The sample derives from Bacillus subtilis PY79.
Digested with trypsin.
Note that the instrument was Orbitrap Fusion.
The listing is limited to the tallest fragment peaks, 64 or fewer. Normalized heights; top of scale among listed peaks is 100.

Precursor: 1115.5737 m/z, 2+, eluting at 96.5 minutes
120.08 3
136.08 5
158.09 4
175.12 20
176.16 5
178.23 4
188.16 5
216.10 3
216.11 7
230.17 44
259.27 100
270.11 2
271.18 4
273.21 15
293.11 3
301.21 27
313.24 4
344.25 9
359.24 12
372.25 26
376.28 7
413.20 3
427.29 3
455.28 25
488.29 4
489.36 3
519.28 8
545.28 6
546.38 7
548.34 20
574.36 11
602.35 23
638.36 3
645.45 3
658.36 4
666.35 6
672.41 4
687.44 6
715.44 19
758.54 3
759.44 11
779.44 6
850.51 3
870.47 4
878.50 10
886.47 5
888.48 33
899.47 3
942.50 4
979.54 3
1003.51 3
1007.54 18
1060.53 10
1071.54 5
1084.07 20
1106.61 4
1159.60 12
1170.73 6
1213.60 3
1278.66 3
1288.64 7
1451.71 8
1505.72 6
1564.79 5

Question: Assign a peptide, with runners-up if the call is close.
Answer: [TMT6plex]-AAM[Oxidation]FLYEVGDESAIEALR
Certainty: high, 90%

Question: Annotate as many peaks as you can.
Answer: 175.12 is y1 | 359.24 is y3 | 488.29 is y4 | 672.41 is y6 | 759.44 is y7 | 888.48 is y8 | 1003.51 is y9 | 1060.53 is y10 | 1159.60 is y11 | 1288.64 is y12 | 1451.71 is y13 | 1564.79 is y14 | 301.21 is b1 | 372.25 is b2 | 519.28 is b3 | 666.35 is b4 | 779.44 is b5 | 942.50 is b6 | 1071.54 is b7 | 158.09 is y1-NH3 | 271.18 is y2-NH3 | 870.47 is y8-H2O | 455.28 is b3-CH4SO | 602.35 is b4-CH4SO | 715.44 is b5-CH4SO | 878.50 is b6-CH4SO | 1007.54 is b7-CH4SO | 1106.61 is b8-CH4SO | 1278.66 is b10-CH4SO | 273.21 is a1 | 344.25 is a2 | 638.36 is a4 | 120.08 is imm F | 136.08 is imm Y | 230.17 is tag ion